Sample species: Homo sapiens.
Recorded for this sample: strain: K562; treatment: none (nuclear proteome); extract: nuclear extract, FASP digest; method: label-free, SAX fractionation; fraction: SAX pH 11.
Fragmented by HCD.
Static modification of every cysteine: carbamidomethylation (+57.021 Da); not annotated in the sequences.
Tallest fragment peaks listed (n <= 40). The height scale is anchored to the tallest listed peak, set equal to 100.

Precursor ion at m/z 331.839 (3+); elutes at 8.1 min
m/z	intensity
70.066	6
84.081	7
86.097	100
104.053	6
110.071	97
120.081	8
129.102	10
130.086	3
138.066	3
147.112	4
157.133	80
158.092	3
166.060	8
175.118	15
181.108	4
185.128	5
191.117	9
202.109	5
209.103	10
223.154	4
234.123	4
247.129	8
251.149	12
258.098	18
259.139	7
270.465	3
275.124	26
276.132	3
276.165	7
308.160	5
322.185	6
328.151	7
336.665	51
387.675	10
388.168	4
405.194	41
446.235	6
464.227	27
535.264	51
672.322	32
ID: AIHHAGMTR
Confidence: firm
Alternatives: nothing close
Mods: none; Cleavages seen: 7 of 8; From protein: U5 small nuclear ribonucleoprotein 200 kDa helicase (SNRNP200, O75643); Species: Homo sapiens; Neutral mass: 992.495 Da
Labelled peaks: {"Imm-L/I": 86.097, "Imm-H": 110.071, "a2": 157.133, "y5": 535.264, "y6^2": 336.665, "y7^2": 405.194, "y6": 672.322, "y4": 464.227, "internal HH": 275.124, "y1": 175.118, "internal IH": 251.149, "internal HA": 209.103, "internal HH-CO": 247.129, "y2": 276.165, "y6-NH3^2": 328.151, "y2-NH3": 259.139, "b3": 322.185, "Imm-M": 104.053, "b2": 185.128, "y8^3": 308.160, "internal HA-CO": 181.108, "internal IH-CO": 223.154, "y1-NH3": 158.092, "y7^3": 270.465}